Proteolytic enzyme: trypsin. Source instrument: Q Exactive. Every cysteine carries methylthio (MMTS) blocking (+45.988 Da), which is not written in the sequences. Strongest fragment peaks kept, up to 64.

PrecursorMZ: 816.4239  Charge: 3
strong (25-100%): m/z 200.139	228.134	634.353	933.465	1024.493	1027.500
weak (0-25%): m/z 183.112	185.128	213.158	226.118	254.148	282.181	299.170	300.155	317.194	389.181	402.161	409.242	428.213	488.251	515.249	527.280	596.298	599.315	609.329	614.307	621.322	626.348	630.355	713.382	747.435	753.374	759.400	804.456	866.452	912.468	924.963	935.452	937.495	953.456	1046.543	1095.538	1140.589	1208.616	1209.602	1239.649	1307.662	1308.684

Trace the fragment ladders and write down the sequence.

Converting the precursor at m/z 816.4239 (3+) to neutral mass gives 2446.250 Da.

y ladder, starting at 19.018 for water plus a proton, read from the C-terminus:
y? 409.242: +390.224 = a gap, left open
y? 634.353: +225.111 = a gap, perhaps P + Q
y? 747.435: +113.082 = L/I
y? 804.456: +57.021 = G
y? 953.456: +149.000 = C(+45.99)
y? 1024.493: +71.037 = A
y? 1095.538: +71.045 = A
y? 1208.616: +113.078 = L/I
Last y -> MH+ (whole peptide): 1238.64 = a gap, left open

b series from the N-terminal end, starting value H+ (1.007):
b2 228.134: +227.127 = a gap, perhaps A + R, or L/I + N, or Q + V
b3 299.170: +71.036 = A
b4 428.213: +129.043 = E
b5 527.280: +99.067 = V
b6 626.348: +99.068 = V
b7 713.382: +87.034 = S
b9 912.468: +199.086 = a gap, perhaps A + Q
b10 1027.500: +115.032 = D
b11 1140.589: +113.089 = L/I
b12 1239.649: +99.060 = V

That gives <227.127>AEVVS<199.086>DLVLAACGL<225.111><390.224>; these steps do not settle the rest. Any L could be I.

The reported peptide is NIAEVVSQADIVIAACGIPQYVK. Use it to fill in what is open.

Gap 227.127 -> NI (227.127)
Gap 199.086 -> QA (199.096)
Gap 225.111 -> PQ (225.111)
Gap 390.224 -> YVK (390.227)
Whole peptide: calculated 2446.260 Da, measured 2446.250.

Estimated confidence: near certain, 99%
Fragment matches:
409.242: y3
634.353: y5
747.435: y6
804.456: y7
953.456: y8
1024.493: y9
1095.538: y10
1208.616: y11
1307.662: y12
228.134: b2
299.170: b3
428.213: b4
527.280: b5
626.348: b6
713.382: b7
912.468: b9
1027.500: b10
1140.589: b11
1239.649: b12
596.298: y11-NH3++
759.400: y14-H2O++
609.329: b6-NH3
200.139: a2
185.128: IA internal
213.158: IV internal
226.118: PQ internal
300.155: AEV internal
389.181: PQY internal
402.161: SQAD internal
488.251: PQYV internal